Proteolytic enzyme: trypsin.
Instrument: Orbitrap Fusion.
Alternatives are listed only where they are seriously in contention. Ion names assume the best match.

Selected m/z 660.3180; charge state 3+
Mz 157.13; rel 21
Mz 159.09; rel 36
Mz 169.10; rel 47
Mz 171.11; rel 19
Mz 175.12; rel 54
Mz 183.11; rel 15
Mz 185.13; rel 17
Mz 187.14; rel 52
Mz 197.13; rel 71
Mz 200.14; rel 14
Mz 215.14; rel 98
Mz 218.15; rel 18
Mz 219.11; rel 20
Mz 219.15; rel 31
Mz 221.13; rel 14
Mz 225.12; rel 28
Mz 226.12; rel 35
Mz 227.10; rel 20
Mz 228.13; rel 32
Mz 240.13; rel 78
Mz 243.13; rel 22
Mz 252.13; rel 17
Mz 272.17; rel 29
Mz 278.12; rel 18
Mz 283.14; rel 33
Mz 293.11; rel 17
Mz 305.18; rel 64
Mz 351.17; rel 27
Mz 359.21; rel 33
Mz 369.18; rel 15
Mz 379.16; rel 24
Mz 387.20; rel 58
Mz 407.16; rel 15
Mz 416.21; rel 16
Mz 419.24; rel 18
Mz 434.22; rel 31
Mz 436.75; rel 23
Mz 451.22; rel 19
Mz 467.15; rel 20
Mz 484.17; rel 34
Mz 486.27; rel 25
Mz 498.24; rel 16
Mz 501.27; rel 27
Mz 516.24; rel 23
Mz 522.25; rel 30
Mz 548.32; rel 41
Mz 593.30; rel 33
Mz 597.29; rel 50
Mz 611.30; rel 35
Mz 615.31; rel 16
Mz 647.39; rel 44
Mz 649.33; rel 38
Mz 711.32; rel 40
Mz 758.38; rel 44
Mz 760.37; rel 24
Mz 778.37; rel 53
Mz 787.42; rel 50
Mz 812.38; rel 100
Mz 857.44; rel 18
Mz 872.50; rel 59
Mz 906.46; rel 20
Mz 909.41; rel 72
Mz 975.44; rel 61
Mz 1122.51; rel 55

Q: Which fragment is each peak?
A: y2-H2O = 200.14; a2 = 215.14; y2 = 218.15; b2-H2O = 225.12; int. PAA = 240.13; b2 = 243.13; y3 = 305.18; int. EPAA = 369.18; int. YTN = 379.16; int. PAAF = 387.20; int. NYE = 407.16; y4-H2O = 416.21; y4 = 434.22; b4-H2O = 451.22; int. PAAFV = 486.27; b5-H2O = 522.25; b6-H2O = 593.30; y5 = 597.29; b6 = 611.30; y6 = 711.32; b7 = 758.38; y7 = 812.38; b8 = 857.44; y8 = 975.44; y9 = 1122.51

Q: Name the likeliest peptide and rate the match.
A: EIEPAAFVFYTNYESAK
ID confidence: 99%

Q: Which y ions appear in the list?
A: y2, y3, y4, y5, y6, y7, y8 and y9.

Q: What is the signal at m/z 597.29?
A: The peak at m/z 597.29 is the ion y5, which here means the last 5 residues (YESAK), charge 1+.